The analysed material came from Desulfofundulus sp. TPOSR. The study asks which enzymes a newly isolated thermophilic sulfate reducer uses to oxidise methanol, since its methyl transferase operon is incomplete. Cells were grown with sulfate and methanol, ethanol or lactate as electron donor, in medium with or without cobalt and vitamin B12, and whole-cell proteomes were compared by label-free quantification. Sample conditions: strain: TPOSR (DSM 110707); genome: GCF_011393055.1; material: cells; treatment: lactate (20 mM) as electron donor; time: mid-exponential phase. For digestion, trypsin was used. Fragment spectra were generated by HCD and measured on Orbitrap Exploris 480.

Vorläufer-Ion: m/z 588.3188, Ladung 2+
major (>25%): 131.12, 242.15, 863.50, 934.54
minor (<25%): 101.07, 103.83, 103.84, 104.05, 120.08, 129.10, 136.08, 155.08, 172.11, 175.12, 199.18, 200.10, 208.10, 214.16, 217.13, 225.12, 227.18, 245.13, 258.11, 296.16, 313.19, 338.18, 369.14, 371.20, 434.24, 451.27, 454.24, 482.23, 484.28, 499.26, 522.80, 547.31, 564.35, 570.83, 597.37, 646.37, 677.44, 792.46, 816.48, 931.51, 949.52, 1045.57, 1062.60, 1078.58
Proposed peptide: PFDGLVMAAVR
How sure: 90%
Modifications: none | Chemical formula: C53H86N14O14S | Measured neutral mass: 1174.623 Da
Peak identities:
y1 175.12
y6 646.37
y8 816.48
y9 931.51
y10 1078.58
b2 245.13
a2 217.13
imm(M) 104.05
imm(F) 120.08